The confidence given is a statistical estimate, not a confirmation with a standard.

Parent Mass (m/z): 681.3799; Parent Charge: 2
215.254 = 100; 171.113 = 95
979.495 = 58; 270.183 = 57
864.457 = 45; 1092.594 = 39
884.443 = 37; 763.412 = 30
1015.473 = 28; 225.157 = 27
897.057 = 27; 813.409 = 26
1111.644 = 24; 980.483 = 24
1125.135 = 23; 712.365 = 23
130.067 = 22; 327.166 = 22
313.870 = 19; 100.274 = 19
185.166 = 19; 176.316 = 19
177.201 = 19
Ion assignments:
763.412 y7
864.457 y8 +T
979.495 y9 +D
1092.594 y10 +I
171.113 b2 +VA
270.183 b3 +V
Peptide: VAVIDTGVTPHPR (confidence 0.90)
Molecular formula: C60H100N18O18
Calculated monoisotopic mass: 1360.7463 Da
Precursor error: -0.8 ppm
Backbone bonds with an ion: 5 of 12
Species: Mycobacterium tuberculosis
Neutral mass: 1360.745 Da

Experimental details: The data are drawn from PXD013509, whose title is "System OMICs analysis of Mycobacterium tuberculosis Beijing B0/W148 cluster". The biological source of the sample is Mycobacterium tuberculosis. Experimental condition: material: cells; medium: Middlebrook 7H9 with OADC; extract: whole-cell lysate, in-gel trypsin digest. The peptides result from digestion with trypsin. Mass spectrometer used: Q Exactive.